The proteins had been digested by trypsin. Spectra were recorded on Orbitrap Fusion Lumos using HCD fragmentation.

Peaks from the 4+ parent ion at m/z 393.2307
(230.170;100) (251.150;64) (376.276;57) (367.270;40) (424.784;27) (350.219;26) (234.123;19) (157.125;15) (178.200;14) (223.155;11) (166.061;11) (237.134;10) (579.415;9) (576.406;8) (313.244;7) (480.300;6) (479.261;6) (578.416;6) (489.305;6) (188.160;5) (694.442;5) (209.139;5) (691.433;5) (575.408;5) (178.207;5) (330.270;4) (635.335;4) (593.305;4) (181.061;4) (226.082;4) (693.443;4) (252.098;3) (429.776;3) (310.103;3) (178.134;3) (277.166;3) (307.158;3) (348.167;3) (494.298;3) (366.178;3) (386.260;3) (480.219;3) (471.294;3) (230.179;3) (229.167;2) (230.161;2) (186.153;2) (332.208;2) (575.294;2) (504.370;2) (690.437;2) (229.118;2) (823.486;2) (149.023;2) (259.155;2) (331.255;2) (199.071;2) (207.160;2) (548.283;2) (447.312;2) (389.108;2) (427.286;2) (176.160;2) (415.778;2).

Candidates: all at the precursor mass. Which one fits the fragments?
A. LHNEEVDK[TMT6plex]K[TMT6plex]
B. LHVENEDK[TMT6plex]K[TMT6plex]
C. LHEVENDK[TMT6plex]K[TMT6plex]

(B)
Matching b and y ions: 4 for A, 8 for B and 5 for C.

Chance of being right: 99%
Ion assignments: HV-CO internal 209.139; a2 223.155; VE internal 229.118; cleaved tag 230.170; HV internal 237.134; b2 251.150; b3-H2O 332.208; HVE-H2O internal 348.167; b3 350.219; HVE internal 366.178; y2²⁺ 367.270; y1 376.276; y3-H2O²⁺ 415.778; y3²⁺ 424.784; b4 479.261; HVEN internal 480.219; y4-H2O²⁺ 480.300; y4²⁺ 489.305; b5-H2O 575.294; b5 593.305